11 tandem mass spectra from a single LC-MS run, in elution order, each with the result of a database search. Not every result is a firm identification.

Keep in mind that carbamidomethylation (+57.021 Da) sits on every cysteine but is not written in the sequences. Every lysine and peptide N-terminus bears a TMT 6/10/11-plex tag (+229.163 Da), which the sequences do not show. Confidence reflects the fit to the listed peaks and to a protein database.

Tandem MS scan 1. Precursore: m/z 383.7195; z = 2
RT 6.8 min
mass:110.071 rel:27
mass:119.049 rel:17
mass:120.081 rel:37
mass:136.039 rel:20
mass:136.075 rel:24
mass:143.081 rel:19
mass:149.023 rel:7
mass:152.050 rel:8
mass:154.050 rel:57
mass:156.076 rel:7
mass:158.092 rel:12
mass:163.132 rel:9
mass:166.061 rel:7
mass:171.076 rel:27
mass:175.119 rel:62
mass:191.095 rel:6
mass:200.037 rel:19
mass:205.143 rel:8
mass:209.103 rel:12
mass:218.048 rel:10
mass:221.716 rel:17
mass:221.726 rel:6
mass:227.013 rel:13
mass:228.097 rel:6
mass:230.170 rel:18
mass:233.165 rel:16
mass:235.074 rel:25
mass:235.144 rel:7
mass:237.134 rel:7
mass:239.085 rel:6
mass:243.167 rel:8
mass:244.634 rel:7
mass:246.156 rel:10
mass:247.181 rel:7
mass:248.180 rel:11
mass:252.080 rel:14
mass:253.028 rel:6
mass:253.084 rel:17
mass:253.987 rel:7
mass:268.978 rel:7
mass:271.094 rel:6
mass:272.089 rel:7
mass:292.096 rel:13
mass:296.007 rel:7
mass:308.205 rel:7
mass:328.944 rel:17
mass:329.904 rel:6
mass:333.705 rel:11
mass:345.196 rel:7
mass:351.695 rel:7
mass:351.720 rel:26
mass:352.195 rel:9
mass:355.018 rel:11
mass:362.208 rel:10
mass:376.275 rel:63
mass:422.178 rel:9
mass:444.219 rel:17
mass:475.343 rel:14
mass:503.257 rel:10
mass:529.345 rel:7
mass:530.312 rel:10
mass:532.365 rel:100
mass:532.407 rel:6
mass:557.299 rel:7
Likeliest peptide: unassigned

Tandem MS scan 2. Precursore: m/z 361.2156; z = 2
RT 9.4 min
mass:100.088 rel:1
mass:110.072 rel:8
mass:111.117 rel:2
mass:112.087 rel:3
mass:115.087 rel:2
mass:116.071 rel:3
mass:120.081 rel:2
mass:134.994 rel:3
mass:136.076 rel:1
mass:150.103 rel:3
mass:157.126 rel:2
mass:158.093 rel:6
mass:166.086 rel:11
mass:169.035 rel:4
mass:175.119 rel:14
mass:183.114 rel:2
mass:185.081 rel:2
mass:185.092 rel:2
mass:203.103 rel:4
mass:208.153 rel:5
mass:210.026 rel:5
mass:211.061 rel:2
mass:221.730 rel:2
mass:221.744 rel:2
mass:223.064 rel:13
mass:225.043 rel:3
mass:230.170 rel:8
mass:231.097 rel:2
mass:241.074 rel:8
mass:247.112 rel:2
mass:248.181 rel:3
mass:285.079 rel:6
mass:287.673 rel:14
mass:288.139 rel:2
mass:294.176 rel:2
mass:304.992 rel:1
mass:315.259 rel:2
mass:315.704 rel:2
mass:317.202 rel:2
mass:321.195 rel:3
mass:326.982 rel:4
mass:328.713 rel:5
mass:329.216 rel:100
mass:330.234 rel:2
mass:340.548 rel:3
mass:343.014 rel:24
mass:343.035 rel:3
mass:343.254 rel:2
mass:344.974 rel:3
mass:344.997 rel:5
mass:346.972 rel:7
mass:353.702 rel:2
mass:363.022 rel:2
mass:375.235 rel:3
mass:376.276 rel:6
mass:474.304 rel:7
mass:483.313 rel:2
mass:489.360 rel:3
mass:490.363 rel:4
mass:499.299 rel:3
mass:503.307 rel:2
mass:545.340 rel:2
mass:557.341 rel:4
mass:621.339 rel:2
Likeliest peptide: unknown

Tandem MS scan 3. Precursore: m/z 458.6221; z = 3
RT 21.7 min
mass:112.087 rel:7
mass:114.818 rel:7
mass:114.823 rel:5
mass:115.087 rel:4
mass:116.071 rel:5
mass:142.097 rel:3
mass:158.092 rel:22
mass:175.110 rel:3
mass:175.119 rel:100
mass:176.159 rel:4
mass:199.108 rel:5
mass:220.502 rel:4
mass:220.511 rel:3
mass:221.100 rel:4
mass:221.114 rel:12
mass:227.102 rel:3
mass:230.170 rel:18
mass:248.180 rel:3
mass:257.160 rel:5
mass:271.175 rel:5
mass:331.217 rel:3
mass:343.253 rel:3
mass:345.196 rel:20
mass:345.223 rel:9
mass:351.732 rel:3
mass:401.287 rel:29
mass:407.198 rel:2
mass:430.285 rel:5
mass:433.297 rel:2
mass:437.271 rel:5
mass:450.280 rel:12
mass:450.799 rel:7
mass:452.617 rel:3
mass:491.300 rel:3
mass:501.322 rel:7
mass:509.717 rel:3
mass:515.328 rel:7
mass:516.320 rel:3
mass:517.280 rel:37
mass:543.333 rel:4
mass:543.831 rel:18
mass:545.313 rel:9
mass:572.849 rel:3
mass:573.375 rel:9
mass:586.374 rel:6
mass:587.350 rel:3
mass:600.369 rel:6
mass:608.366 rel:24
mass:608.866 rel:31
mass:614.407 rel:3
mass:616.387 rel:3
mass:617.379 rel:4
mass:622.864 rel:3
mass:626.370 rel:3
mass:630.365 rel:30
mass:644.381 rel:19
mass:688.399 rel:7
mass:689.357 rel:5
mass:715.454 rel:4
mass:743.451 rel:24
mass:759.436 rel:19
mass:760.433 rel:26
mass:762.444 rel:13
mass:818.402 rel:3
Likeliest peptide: DKVVEGLR
Probability correct: 70%
Not ruled out: something unlisted 30%
Fragment matches: {"175.119": "y1", "158.092": "y1-NH3", "345.196": "b1", "230.170": "cleaved tag", "543.831": "b6^2", "345.223": "y3", "112.087": "imm. R-NH3", "450.799": "b4^2", "600.369": "b7^2", "271.175": "y2-NH3", "452.617": "p-H2O^3", "351.732": "b2^2"}

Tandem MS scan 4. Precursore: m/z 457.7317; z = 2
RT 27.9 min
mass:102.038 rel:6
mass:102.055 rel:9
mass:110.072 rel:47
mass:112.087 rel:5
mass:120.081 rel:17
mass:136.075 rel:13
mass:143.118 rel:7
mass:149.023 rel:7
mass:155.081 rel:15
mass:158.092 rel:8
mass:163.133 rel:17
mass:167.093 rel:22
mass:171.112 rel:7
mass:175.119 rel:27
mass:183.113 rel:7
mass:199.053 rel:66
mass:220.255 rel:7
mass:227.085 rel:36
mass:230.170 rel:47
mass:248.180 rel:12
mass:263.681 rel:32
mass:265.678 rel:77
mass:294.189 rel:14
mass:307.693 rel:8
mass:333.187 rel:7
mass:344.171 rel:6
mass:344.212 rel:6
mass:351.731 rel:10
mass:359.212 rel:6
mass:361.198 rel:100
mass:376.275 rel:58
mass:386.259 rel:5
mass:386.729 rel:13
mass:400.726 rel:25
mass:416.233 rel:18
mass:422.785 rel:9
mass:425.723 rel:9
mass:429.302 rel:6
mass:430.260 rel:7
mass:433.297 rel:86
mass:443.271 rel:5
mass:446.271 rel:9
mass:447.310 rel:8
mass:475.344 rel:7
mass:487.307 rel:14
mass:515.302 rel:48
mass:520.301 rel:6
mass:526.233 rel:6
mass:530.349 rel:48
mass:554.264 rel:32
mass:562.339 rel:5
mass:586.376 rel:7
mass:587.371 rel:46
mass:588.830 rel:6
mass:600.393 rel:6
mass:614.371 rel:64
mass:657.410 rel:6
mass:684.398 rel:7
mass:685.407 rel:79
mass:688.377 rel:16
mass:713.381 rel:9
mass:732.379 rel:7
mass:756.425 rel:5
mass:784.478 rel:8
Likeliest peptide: unidentified
Some peaks fit a peptide that may have been co-isolated: GEVVAVGPGK [z=3] - y1 376.275, b2 416.233, y2 433.297, b3 515.302, y3 530.349, y4 587.371, b4 614.371, b5 685.407, b6 784.478

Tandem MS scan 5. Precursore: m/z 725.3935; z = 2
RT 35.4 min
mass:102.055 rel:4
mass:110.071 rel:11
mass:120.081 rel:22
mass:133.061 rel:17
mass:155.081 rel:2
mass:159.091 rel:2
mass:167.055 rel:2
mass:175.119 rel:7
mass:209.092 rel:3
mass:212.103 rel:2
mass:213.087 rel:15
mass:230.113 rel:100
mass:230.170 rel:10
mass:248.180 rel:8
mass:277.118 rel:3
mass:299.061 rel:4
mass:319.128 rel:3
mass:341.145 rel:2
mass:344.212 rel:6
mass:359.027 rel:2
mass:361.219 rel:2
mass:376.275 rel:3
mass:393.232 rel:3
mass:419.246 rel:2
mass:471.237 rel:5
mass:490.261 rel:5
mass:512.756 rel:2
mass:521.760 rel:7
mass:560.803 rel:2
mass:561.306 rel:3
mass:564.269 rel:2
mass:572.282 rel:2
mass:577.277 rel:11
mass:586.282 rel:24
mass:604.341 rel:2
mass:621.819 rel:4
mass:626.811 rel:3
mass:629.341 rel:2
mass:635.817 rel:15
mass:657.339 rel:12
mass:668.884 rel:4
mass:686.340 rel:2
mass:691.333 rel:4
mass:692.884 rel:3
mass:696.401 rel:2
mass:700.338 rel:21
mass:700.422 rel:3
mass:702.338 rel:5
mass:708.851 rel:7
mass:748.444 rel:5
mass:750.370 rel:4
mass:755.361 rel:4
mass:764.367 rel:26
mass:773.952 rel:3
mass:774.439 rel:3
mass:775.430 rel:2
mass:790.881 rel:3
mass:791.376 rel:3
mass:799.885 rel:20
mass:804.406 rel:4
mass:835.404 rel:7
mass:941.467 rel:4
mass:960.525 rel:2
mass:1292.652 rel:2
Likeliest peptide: LIEYDPESVR
Probability correct: 45%
Not ruled out: something unlisted 55%
Fragment matches: {"230.170": "cleaved tag", "175.119": "y1", "490.261": "y4", "702.338": "y6", "748.444": "b4", "102.055": "imm. E", "960.525": "b6", "361.219": "y3"}

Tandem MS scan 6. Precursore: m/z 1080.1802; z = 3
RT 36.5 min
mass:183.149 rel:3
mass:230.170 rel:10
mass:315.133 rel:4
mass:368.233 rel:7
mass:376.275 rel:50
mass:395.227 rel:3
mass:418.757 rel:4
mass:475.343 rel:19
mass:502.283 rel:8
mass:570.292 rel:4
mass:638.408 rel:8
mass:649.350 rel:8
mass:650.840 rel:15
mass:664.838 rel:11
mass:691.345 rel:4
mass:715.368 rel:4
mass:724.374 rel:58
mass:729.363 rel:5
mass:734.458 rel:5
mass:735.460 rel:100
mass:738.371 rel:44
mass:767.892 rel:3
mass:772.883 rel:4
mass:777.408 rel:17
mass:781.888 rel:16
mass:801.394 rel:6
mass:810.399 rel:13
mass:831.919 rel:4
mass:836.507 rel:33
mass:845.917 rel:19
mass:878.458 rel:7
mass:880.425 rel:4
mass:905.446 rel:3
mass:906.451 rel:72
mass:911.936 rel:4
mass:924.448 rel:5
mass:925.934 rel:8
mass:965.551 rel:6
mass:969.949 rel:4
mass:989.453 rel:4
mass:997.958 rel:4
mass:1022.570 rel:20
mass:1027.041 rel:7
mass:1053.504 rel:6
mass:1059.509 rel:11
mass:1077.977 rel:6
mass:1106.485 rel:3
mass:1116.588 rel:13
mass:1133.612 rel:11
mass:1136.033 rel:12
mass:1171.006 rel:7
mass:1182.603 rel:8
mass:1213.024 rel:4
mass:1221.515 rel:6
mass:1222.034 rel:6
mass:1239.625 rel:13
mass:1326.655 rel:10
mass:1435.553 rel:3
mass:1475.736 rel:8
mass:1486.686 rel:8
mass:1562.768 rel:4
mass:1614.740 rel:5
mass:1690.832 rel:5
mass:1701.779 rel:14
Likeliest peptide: none found

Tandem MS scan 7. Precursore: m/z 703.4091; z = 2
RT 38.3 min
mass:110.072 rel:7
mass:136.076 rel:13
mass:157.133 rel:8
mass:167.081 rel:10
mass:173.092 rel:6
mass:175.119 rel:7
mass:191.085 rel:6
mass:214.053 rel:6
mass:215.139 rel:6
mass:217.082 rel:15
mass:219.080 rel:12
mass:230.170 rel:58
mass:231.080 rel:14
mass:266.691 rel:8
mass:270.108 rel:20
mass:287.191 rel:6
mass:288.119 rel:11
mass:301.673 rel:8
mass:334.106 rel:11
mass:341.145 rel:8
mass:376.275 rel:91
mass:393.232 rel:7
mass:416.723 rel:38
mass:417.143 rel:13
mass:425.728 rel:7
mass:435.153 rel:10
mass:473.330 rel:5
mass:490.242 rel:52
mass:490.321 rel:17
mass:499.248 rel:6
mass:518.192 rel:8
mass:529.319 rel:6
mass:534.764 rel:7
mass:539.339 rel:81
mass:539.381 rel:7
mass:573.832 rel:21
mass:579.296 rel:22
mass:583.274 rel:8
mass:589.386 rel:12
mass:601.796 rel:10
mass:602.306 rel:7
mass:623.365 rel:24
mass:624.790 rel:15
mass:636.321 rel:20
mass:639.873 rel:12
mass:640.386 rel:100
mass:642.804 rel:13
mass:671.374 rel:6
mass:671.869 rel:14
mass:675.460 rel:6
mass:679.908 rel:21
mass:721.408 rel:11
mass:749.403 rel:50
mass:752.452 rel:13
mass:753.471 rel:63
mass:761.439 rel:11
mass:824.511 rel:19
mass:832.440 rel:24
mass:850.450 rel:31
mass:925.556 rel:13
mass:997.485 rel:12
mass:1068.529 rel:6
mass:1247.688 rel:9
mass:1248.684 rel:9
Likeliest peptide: GWEELSVK
Probability correct: 30%
Not ruled out: something unlisted 70%
Fragment matches: {"376.275": "y1", "230.170": "cleaved tag", "602.306": "b3", "287.191": "b1", "675.460": "y4"}
Another precursor seems to contribute: YADGLTM(ox)ADTAITYK [z=3] - y2 539.339, b3 579.296, b4 636.321, y3 640.386, b5 749.403, y4 753.471, y5 824.511, b6 850.450, y6 925.556, b7 997.485, b8 1068.529

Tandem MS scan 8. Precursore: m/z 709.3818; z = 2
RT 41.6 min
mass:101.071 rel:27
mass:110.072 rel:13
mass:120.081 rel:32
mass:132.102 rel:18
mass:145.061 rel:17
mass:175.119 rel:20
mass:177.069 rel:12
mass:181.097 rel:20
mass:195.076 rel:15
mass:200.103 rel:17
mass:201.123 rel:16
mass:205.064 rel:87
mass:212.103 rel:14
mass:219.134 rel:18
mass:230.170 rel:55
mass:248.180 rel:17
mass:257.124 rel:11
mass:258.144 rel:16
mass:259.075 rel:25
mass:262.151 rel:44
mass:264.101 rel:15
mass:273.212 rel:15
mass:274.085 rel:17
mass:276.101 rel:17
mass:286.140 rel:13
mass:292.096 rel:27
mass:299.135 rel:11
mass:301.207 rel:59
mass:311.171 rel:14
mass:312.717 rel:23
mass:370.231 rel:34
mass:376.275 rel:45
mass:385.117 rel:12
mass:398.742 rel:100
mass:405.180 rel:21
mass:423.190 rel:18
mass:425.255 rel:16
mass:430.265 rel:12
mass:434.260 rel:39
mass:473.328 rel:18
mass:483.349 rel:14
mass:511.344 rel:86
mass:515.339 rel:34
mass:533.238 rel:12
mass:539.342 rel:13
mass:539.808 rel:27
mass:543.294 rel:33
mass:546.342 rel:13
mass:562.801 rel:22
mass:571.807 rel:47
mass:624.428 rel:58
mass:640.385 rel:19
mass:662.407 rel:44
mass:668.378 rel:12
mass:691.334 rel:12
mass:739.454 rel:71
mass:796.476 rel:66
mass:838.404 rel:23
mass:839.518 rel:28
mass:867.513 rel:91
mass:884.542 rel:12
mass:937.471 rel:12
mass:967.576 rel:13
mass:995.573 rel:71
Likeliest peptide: unknown

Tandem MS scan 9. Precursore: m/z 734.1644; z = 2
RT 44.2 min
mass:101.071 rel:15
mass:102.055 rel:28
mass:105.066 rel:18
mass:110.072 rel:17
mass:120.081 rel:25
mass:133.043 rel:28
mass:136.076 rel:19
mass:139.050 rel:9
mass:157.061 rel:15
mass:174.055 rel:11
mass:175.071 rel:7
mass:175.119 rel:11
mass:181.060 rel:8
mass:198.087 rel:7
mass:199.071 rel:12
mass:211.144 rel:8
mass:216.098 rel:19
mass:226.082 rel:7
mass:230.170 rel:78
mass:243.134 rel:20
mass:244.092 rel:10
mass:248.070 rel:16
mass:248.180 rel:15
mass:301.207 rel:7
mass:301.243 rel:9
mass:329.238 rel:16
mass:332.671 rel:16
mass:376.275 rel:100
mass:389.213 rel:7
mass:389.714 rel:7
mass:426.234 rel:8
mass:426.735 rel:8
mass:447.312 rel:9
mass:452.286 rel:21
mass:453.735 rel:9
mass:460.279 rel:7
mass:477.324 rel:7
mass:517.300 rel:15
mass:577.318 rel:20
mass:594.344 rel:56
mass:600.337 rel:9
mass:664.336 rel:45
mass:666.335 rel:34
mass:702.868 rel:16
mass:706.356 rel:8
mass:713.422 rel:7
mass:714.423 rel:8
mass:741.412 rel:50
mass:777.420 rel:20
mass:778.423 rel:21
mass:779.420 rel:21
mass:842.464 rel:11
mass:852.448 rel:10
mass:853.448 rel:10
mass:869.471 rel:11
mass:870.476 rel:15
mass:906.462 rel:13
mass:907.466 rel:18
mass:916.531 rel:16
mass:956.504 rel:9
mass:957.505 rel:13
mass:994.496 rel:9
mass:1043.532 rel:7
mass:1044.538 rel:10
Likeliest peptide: not identified

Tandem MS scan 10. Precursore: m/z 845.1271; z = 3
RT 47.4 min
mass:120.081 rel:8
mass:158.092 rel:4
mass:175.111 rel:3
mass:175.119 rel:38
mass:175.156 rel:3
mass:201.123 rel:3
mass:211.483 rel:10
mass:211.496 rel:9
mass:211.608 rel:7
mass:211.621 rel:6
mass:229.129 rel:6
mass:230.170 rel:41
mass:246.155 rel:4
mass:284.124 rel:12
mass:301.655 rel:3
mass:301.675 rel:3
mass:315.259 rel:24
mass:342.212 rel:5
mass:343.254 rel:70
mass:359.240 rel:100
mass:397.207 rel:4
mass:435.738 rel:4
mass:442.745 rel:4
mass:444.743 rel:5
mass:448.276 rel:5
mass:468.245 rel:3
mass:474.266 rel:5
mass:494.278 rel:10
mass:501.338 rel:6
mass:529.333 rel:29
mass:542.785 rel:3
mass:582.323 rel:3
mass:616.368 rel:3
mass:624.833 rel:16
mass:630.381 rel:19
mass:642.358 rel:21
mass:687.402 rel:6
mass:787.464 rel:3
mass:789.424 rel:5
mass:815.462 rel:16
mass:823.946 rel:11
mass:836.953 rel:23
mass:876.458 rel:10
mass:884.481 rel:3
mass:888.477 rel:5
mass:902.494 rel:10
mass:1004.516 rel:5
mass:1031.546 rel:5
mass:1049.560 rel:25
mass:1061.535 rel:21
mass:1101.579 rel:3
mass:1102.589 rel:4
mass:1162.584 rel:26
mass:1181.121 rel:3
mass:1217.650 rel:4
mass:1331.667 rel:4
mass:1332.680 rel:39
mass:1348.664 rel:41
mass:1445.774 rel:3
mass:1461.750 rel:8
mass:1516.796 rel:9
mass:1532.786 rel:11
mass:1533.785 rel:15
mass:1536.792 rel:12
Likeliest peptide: unassigned
Some peaks fit a peptide that may have been co-isolated: LWTGQSFPADLAR [z=2] - y1 175.119, y2 246.155, y3 359.240, y4 474.266, b2 529.333, b3 630.381, y6 642.358, b4 687.402, y7 789.424, b5 815.462, y8 876.458, b6 902.494, y9 1004.516, b7 1049.560, y10 1061.535, y11 1162.584, b9 1217.650, b10 1332.680, y12 1348.664, b12 1516.796

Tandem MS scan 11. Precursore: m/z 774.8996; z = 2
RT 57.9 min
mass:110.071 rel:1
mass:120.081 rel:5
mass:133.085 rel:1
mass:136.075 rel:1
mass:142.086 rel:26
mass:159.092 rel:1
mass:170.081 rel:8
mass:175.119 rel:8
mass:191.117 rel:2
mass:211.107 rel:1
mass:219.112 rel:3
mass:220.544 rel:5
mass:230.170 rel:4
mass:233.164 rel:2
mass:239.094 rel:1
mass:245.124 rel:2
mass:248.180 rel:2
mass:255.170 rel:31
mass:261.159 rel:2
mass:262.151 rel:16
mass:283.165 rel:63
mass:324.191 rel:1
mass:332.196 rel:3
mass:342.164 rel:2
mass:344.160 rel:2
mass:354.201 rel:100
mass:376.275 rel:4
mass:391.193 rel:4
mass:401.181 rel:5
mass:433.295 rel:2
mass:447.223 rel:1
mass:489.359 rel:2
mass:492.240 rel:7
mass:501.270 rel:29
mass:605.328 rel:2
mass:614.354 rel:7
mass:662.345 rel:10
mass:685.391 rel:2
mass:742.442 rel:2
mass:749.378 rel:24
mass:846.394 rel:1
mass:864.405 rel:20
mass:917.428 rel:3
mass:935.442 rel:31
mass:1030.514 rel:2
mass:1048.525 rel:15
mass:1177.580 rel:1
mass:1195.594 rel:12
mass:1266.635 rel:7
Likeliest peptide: no peptide assigned

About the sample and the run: Origin (species): Oceanidesulfovibrio marinus. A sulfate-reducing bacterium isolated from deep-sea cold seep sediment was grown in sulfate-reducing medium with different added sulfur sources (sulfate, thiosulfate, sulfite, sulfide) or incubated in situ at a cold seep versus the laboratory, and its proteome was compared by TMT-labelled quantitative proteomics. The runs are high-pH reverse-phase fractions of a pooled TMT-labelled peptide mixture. Experimental condition: run type: fraction series; strain: CS1; material: cells. Digestion: trypsin. Setup: Q Exactive Plus, HCD.